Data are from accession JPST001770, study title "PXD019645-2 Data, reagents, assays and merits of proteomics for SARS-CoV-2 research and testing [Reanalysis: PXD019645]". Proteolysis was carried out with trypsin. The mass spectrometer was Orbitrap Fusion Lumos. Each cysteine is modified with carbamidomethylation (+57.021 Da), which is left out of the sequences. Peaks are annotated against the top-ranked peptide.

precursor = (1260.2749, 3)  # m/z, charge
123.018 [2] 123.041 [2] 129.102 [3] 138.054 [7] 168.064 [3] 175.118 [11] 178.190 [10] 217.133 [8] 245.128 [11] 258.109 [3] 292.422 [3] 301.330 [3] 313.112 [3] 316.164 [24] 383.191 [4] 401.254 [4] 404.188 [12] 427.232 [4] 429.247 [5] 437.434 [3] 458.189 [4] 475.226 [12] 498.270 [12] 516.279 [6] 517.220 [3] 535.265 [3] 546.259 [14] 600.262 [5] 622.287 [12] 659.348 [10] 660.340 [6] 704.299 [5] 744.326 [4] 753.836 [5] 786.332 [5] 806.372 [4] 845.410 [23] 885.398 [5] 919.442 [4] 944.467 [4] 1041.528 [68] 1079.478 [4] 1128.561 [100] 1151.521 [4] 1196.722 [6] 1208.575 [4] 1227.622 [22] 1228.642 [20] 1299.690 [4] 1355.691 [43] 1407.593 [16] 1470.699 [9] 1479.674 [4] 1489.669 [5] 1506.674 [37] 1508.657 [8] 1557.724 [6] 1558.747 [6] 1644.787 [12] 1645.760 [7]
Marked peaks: 175.118 is y1, 217.133 is int(PF-28), 245.128 is int(PF), 258.109 is int(QE), 316.164 is int(PFA), 383.191 is int(PVGE), 404.188 is y4, 429.247 is int(PFAL), 458.189 is int(EAQE), 475.226 is y5, 516.279 is int(PFALS), 546.259 is y6, 622.287 is b5, 659.348 is y7, 704.299 is b13^2, 753.836 is b14^2, 806.372 is b7, 845.410 is y9, 944.467 is y10, 1041.528 is y11, 1079.478 is b10, 1128.561 is y12, 1227.622 is y13, 1355.691 is y15, 1407.593 is b13, 1470.699 is y16, 1489.669 is b14-17, 1506.674 is b14, 1557.724 is y17, 1644.787 is y18
Call: KQDYSPSSGEAQEVPFALSLSSDGAVSPVGELAAGGDR
Reliability: very high
Precursor mass error: +1.6 ppm; Matched intensity: 76%; Bond coverage: 19 of 37; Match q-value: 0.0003; Measured neutral mass: 3777.803 Da; Residues the ladder does not order: K1-S5, P6-S7, S8-E10, A11-E13, P15-L20, G24-A25, G30-E31, G35-D37